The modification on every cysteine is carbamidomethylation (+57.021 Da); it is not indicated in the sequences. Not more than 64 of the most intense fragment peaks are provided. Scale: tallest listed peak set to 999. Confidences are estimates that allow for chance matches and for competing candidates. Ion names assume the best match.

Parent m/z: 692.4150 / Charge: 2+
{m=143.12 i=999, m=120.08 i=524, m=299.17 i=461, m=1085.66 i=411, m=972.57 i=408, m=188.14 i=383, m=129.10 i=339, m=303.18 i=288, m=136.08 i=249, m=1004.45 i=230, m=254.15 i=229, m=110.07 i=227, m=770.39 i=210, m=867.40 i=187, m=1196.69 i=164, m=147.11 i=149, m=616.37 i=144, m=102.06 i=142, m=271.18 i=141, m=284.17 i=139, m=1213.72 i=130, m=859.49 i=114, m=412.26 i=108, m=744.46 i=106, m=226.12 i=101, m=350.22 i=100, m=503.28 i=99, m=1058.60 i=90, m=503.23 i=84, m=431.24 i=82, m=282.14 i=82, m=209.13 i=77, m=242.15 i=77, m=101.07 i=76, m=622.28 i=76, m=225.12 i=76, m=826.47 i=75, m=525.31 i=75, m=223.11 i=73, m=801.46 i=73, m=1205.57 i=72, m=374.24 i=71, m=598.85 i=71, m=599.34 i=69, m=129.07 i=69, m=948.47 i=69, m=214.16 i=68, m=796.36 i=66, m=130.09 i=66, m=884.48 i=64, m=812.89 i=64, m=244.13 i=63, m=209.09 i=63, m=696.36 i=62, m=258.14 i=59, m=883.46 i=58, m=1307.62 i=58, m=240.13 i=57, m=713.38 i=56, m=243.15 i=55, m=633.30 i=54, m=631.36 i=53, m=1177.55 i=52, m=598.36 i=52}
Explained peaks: y1+ +K = 147.11 | y6+ = 744.46 | y7+ +N(deam) = 859.49 | y8+ +I = 972.57 | y9+ +L = 1085.66 | b2+ +(ac)-QK = 299.17 | b3+ +L = 412.26 | y1-H2O+ = 129.10 | y1-NH3+ = 130.09 | b2-NH3+ = 282.14 | a2+ = 271.18 | immonium Q = 101.07 | immonium E = 102.06
Best hit: (ac)-QKLIN(deam)ENKILK (very likely, 90%); alternatively (ac)-QKLINEN(deam)KILK (long shot, 10%)
The fragments leave the site open.
Modifications: acetylation on the N-terminus and deamidation on N5
Monoisotopic mass: 1382.8133 Da
Precursor error: +1.5 ppm
Explained intensity: 28%
Bond coverage: 5 of 10
Order taken from the database: Q1-K2, E6-L10

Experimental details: The origin of the sample is Borreliella burgdorferi. The sample: run type: fraction series; strain: B31-5A4; extract: total proteome, high pH reversed-phase fractionation; fraction: fraction 7.